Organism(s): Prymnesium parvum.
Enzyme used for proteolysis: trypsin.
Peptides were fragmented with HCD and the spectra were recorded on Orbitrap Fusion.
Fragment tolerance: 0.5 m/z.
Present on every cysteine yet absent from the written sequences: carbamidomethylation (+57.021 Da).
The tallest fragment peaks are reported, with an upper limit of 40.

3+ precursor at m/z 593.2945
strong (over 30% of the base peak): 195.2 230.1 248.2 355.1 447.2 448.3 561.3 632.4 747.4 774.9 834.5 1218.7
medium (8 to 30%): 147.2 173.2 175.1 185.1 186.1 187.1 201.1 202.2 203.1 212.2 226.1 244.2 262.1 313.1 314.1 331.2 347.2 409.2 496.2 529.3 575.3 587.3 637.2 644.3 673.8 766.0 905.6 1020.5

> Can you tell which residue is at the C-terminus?
Lysine (K)

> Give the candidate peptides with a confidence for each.
TQSDKPTDASDALTVTK
Posterior probability: 99%
Other candidates: none in contention

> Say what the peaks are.
147.2: y1
230.1: b2
248.2: y2
347.2: y3
448.3: y4
561.3: y5
632.4: y6
673.8: y13(2+)
747.4: y7
766.0: b15(2+) or y15-H2O(2+)
774.9: y15(2+)
834.5: y8
905.6: y9
1020.5: y10
1218.7: y12

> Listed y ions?
y1, y2, y3, y4, y5, y6, y7, y8, y9, y10, y12, y13 and y15.

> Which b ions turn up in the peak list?
b2.